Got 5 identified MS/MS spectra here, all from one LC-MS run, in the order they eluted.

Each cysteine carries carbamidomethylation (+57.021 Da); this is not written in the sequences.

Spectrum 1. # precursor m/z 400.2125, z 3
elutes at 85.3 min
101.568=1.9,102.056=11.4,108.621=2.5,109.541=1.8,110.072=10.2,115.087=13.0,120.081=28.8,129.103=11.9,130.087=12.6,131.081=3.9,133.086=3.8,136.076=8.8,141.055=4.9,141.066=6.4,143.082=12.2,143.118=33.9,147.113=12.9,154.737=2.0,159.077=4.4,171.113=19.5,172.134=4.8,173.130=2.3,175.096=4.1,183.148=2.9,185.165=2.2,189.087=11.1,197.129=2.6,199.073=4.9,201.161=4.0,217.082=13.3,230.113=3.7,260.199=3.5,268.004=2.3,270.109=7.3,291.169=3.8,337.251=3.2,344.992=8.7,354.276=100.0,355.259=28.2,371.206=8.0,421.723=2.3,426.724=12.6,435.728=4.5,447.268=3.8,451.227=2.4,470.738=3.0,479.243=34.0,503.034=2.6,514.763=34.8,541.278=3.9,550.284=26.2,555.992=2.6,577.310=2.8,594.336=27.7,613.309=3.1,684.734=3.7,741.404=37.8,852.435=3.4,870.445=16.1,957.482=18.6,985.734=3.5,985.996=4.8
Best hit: VAASEFFRSGK, probability 0.99
Monoisotopic mass: 1197.6142 Da
Intensity explained: 65%
Order not shown by the fragments: S9-G10
Fragment assignments: Imm-E 102.056, internal AA-CO 115.087, Imm-F 120.081, y1-H2O+ 129.103, y1-NH3+ 130.087, internal AS-CO 131.081, internal AS-H2O 141.066, internal AA 143.082, a2+ 143.118, y1+ 147.113, internal AS 159.077, b2+ 171.113, internal SE-CO 189.087, internal SE-H2O 199.073, internal SE 217.082, internal AAS 230.113, y3+ 291.169, y6++ 371.206, y7-H2O++ 426.724, y7++ 435.728, y4+ 447.268, y8++ 479.243, y9++ 514.763, y10-H2O++ 541.278, y10++ 550.284, y5-NH3+ 577.310, y5+ 594.336, y6+ 741.404, y7-H2O+ 852.435, y7+ 870.445, y8+ 957.482

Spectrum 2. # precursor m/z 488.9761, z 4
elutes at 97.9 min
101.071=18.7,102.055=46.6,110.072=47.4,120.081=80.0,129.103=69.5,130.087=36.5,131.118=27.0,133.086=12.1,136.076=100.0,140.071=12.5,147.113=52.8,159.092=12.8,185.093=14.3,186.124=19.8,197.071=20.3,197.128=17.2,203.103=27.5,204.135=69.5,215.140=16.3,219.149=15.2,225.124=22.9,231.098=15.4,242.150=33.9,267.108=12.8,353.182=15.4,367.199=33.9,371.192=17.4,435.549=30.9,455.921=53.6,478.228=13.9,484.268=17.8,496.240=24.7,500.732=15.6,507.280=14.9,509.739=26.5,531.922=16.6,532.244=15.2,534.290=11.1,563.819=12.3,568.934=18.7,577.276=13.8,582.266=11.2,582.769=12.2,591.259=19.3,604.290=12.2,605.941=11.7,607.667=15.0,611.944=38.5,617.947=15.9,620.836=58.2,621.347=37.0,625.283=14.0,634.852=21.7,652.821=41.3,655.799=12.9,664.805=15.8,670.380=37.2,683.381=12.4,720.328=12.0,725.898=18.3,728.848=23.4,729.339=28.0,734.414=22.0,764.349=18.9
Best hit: TEEHHLRDYFEQ[Deamidated]YGK, probability 0.99
Monoisotopic mass: 1951.8701 Da
Intensity explained: 50%
Order not shown by the fragments: H5-D8, Y9-F10
Fragment assignments: Imm-E 102.055, Imm-H 110.072, Imm-F 120.081, y1-H2O+ 129.103, y1-NH3+ 130.087, Imm-Y 136.076, y1+ 147.113, y2-H2O+ 186.124, a2+ 203.103, y2+ 204.135, b2+ 231.098, internal EH 267.108, y3+ 367.199, y4-H2O+ 478.228, y4+ 496.240, b8-H2O++ 500.732, b8++ 509.739, y12+++ 531.922, b9-H2O++ 582.266, b9-H2O++ 13C 582.769, y14+++ 617.947, y5+ 625.283, b10-H2O++ 655.799, b10++ 664.805, b11-H2O++ 720.328, y11++ 728.848

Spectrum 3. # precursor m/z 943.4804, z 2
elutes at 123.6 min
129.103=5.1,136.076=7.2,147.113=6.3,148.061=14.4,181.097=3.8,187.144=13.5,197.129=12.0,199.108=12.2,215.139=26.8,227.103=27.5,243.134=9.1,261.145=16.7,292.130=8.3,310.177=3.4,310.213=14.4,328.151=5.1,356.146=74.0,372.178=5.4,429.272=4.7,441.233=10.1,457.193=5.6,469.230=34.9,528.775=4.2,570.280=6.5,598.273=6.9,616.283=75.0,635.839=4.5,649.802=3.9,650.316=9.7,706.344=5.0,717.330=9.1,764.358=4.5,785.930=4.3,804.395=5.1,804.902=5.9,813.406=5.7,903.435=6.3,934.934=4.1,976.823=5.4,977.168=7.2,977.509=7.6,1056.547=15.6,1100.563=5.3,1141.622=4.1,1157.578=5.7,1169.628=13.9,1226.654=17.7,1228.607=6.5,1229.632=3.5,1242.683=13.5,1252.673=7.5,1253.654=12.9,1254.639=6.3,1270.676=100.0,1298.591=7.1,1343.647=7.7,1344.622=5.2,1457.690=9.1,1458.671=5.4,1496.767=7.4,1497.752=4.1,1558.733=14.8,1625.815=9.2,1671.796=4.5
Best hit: ITITNDQNRLTPEEIE, probability 0.99
Monoisotopic mass: 1884.9429 Da
Intensity explained: 79%
Order not shown by the fragments: I1-T2, N8-R9, P12-E13
Fragment assignments: y1+ 148.061, internal TP-H2O 181.097, a2+ 187.144, b2-H2O+ 197.129, internal TP 199.108, b2+ 215.139, internal PE 227.103, y2-H2O+ 243.134, y2+ 261.145, b3-H2O+ 310.213, internal TPE 328.151, internal PEE 356.146, y3-H2O+ 372.178, b4+ 429.272, internal LTPE 441.233, internal TPEE 457.193, internal PEEI 469.230, b9++ 528.775, y5-H2O+ 598.273, y5+ 616.283, b11++ 635.839, y6+ 717.330, b14-NH3++ 804.902, b14++ 813.406, b9+ 1056.547, y9+ 1100.563, b10+ 1169.628, y10+ 1228.607, a11+ 1242.683, b11-H2O+ 1252.673, b11-NH3+ 1253.654, b11+ 1270.676, y11+ 1343.647, y12+ 1457.690, b13+ 1496.767, y13+ 1558.733, b14+ 1625.815

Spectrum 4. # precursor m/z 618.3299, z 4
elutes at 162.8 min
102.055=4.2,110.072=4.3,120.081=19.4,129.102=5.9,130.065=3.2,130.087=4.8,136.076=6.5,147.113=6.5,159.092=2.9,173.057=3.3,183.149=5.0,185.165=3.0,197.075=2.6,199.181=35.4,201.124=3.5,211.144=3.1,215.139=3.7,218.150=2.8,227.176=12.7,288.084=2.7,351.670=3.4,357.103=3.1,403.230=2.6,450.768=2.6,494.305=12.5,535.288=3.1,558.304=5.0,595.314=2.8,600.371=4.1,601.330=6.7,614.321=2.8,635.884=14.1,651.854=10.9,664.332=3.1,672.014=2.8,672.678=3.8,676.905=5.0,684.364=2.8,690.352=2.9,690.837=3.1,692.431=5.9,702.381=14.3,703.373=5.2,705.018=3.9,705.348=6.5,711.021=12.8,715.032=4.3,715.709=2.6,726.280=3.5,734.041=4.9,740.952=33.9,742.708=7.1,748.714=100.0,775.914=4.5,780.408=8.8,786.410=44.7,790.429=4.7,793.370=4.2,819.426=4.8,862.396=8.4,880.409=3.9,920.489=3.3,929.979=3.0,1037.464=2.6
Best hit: ILTERGYSFTTTAEREIVRDI, probability 0.99
Monoisotopic mass: 2469.2864 Da
Intensity explained: 55%
Order not shown by the fragments: R5-Y7, T12-E14, R15-V18, R19-D20
Fragment assignments: Imm-E 102.055, Imm-F 120.081, Imm-Y 136.076, a2+ 199.181, internal LT 215.139, b2+ 227.176, y3+ 403.230, y7++ 450.768, y10++ 601.330, y11++ 651.854, y17+++ 672.014, y12++ 702.381, y18+++ 715.032, y19+++ 748.714, y13++ 775.914, b20+++ 780.408, y20+++ 786.410, y14++ 819.426, b8+ 920.489

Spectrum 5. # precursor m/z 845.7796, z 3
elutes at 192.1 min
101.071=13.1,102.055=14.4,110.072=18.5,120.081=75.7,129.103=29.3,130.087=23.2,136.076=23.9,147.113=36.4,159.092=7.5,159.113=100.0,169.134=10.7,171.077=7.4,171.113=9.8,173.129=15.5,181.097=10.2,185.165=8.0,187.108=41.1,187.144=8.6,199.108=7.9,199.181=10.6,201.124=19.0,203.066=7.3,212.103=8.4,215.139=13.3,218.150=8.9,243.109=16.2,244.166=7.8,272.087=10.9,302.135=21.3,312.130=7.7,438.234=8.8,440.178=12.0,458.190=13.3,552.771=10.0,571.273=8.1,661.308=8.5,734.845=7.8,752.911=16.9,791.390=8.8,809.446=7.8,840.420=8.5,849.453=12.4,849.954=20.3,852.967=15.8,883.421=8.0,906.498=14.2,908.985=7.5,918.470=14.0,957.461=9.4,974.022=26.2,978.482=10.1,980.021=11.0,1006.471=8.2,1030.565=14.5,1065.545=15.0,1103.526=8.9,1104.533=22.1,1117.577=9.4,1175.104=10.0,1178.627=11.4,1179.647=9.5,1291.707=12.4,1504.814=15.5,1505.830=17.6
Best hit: SVDSSINQSIGGVILFHETLYQK, probability 0.90
Monoisotopic mass: 2534.3017 Da
Intensity explained: 69%
Order not shown by the fragments: S1-V2, N7-Q8, G11-V13, H17-L20, Y21-Q22
Fragment assignments: Imm-Q 101.071, Imm-E 102.055, Imm-H 110.072, Imm-F 120.081, y1-H2O+ 129.103, y1-NH3+ 130.087, Imm-Y 136.076, y1+ 147.113, a2+ 159.113, internal IG 171.113, internal SI-CO 173.129, b2+ 187.108, internal TL-CO 187.144, internal SI 201.124, internal DS 203.066, internal TL 215.139, internal NQ 243.109, b3+ 302.135, y3+ 438.234, b5-H2O+ 458.190, b6-H2O+ 571.273, y13++ 752.911, y14++ 809.446, y15++ 852.967, y7+ 918.470, y17++ 974.022, y18++ 1030.565, y8+ 1065.545, y21++ 1175.104, y9+ 1178.627, y10+ 1291.707, y13+ 1504.814, y13+ 13C 1505.830

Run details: This sample is of Homo sapiens origin. Sample details: method: Q Exactive, LC-MS/MS. The technique used to fragment the peptides was HCD.